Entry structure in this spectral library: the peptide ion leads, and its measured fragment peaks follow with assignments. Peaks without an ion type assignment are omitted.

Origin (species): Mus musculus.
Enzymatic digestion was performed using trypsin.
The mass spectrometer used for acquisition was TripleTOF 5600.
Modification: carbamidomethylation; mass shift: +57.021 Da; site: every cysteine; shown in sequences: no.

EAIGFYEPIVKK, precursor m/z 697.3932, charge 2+
m/z = 120.079; ab = 100; label = Imm-F
m/z = 129.102; ab = 51; label = y1-H2O
m/z = 136.074; ab = 44; label = Imm-Y
m/z = 173.092; ab = 47; label = a2
m/z = 201.088; ab = 22; label = b2
m/z = 275.207; ab = 36; label = y2
m/z = 296.161; ab = 51; label = b3-H2O
m/z = 353.178; ab = 21; label = b4-H2O
m/z = 374.282; ab = 40; label = y3
m/z = 438.305; ab = 29; label = int. PIVK
m/z = 584.417; ab = 99; label = y5
m/z = 876.517; ab = 77; label = y7
m/z = 1023.591; ab = 33; label = y8
m/z = 1080.602; ab = 85; label = y9
m/z = 1193.694; ab = 26; label = y10
Est. probability: 0.99

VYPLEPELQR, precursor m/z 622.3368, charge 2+
m/z = 102.054; ab = 8; label = Imm-E
m/z = 136.078; ab = 47; label = Imm-Y
m/z = 175.119; ab = 15; label = y1
m/z = 183.148; ab = 31; label = int. PL-CO
m/z = 211.143; ab = 60; label = int. PL
m/z = 235.143; ab = 50; label = a2
m/z = 263.140; ab = 21; label = b2
m/z = 286.155; ab = 23; label = y2-NH3
m/z = 399.228; ab = 9; label = y3-NH3
m/z = 468.244; ab = 13; label = int. PELQ
m/z = 491.263; ab = 19; label = y8++
m/z = 503.250; ab = 7; label = int. YPLE
m/z = 545.294; ab = 21; label = y4
m/z = 625.332; ab = 27; label = y5-NH3
m/z = 642.359; ab = 100; label = y5
m/z = 753.397; ab = 13; label = y6-H2O
m/z = 771.391; ab = 56; label = y6
m/z = 884.497; ab = 60; label = y7
m/z = 981.545; ab = 45; label = y8
Est. probability: 0.99

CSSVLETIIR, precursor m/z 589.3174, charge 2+
m/z = 175.121; ab = 45; label = y1
m/z = 220.077; ab = 32; label = a2
m/z = 248.070; ab = 26; label = b2
m/z = 384.265; ab = 21; label = y3-NH3
m/z = 502.344; ab = 34; label = y4
m/z = 631.375; ab = 39; label = y5
m/z = 744.452; ab = 71; label = y6
m/z = 930.562; ab = 100; label = y8
m/z = 1017.578; ab = 39; label = y9
Est. probability: 0.99

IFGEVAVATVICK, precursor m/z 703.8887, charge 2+
m/z = 102.055; ab = 16; label = Imm-E
m/z = 120.083; ab = 85; label = Imm-F
m/z = 129.103; ab = 18; label = y1-H2O
m/z = 233.166; ab = 100; label = a2
m/z = 261.160; ab = 40; label = b2
m/z = 270.180; ab = 18; label = int. VAV
m/z = 286.141; ab = 36; label = int. GEV
m/z = 289.131; ab = 22; label = y2-H2O
m/z = 290.118; ab = 21; label = y2-NH3
m/z = 307.143; ab = 69; label = y2
m/z = 318.176; ab = 18; label = b3
m/z = 334.140; ab = 47; label = int. FGE
m/z = 343.201; ab = 24; label = int. AVAT
m/z = 419.228; ab = 19; label = a4
m/z = 420.220; ab = 40; label = y3
m/z = 447.227; ab = 26; label = b4
m/z = 519.299; ab = 24; label = y4
m/z = 620.342; ab = 25; label = y5
m/z = 691.389; ab = 44; label = y6
m/z = 790.453; ab = 29; label = y7
m/z = 861.480; ab = 40; label = y8
m/z = 960.563; ab = 26; label = y9
m/z = 1146.608; ab = 47; label = y11
m/z = 1293.687; ab = 24; label = y12
Est. probability: 0.99

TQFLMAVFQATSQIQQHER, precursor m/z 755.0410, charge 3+
m/z = 110.072; ab = 43; label = Imm-H
m/z = 120.080; ab = 82; label = Imm-F
m/z = 175.116; ab = 65; label = y1
m/z = 230.115; ab = 100; label = b2
m/z = 276.135; ab = 43; label = y4-H2O++
m/z = 316.167; ab = 37; label = int. LMA
m/z = 377.174; ab = 61; label = b3
m/z = 441.226; ab = 35; label = y3
m/z = 697.329; ab = 43; label = y5
m/z = 810.419; ab = 29; label = y6
m/z = 1025.518; ab = 59; label = y8
m/z = 1126.549; ab = 65; label = y9
m/z = 1179.562; ab = 18; label = y10-H2O
m/z = 1197.591; ab = 77; label = y10
m/z = 1307.647; ab = 18; label = b12-H2O
m/z = 1308.618; ab = 30; label = b12-NH3
m/z = 1325.644; ab = 48; label = b12
m/z = 1472.713; ab = 70; label = y12
Est. probability: 0.99